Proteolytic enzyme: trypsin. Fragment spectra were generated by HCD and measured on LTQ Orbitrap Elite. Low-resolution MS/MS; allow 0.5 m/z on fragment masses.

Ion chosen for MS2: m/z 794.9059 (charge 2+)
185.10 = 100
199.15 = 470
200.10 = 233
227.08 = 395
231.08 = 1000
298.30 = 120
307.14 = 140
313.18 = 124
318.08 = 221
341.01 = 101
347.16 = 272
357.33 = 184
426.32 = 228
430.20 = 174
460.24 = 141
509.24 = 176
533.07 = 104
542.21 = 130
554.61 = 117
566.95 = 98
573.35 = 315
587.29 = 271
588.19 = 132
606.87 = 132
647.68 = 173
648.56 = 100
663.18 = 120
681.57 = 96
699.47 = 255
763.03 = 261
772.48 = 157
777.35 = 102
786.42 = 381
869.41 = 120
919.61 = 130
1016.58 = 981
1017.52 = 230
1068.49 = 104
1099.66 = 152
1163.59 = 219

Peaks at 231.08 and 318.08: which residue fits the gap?
Delta = 87.00; match: serine (S) (residue mass 87.03).

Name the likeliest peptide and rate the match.
LIAQM[+15.9949]PFGKPTASPD
How sure: almost certain

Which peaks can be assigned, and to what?
199.15 a2; 227.08 b2; 231.08 y2; 298.30 b3; 318.08 y3; 426.32 b4; 460.24 y9(2+); 573.35 b5; 587.29 y6; 588.19 y6 M+1; 772.48 y8; 919.61 y9; 1016.58 y10; 1017.52 y10 M+1; 1099.66 b10; 1163.59 y11

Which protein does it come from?
Nitroreductase (Ccel_2494, B8I657, Ruminiclostridium cellulolyticum), residues 170 to 184.

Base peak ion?
The ion at m/z 231.08 is y2, corresponding to the last 2 residues (PD), charge 1+.

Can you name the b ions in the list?
b2, b3, b4, b5 and b10.